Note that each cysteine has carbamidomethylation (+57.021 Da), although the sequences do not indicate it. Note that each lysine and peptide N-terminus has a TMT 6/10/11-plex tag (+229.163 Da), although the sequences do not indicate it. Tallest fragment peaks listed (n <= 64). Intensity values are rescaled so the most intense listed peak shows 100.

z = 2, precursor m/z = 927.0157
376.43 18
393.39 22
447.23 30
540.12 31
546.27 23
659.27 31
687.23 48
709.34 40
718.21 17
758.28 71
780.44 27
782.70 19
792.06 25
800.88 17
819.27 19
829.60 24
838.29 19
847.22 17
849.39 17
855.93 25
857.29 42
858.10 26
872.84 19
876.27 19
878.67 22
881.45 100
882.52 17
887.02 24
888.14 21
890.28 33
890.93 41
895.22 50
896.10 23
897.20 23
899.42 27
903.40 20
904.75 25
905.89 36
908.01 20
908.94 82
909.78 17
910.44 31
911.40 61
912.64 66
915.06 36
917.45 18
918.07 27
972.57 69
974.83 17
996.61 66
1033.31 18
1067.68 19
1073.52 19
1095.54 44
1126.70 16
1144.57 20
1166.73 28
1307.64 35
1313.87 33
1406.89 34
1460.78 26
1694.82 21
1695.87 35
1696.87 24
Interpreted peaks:
mz,ion
881.45,y6
758.28,b4
972.57,b6
996.61,y7
687.23,b3
1095.54,y8
857.29,b5
709.34,y4
1307.64,b9
1406.89,b10
1313.87,y10
659.27,a3
540.12,b2
447.23,y2
1166.73,y9
918.07,precursor-H2O(2+)
780.44,y5
1460.78,y11
858.10,b5 isotope
546.27,y3
393.39,b1
1144.57,b8
1073.52,b7
376.43,y1
882.52,y6 isotope
Sequence: YFFAVDTAYVAK
ID confidence: 0.99
Other possibilities: none in contention
Elemental formula: C85[13C]8H135N15[15N]2O22; Theoretical neutral mass: 1852.0177 Da; Precursor error: -0.4 ppm; Explained intensity: 47%; Protein match: Protein YIF1A (YIF1A, O95070); Residues: 93-104; Species: Homo sapiens

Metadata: Sample species: Homo sapiens. The sample: material: cells; health: high grade serous ovarian cancer; extract: acetyl-lysine peptide enrichment (acetylome); multiplexed conditions: cell line pairs (platinum-sensitive and resistant), carboplatin 8 h, 24 h or vehicle, plus bridge channel. The protein sample was treated with trypsin for digestion. MS instrument: Orbitrap Fusion | fragmentation: CID. MS2 resolution: low (0.5 m/z tolerance).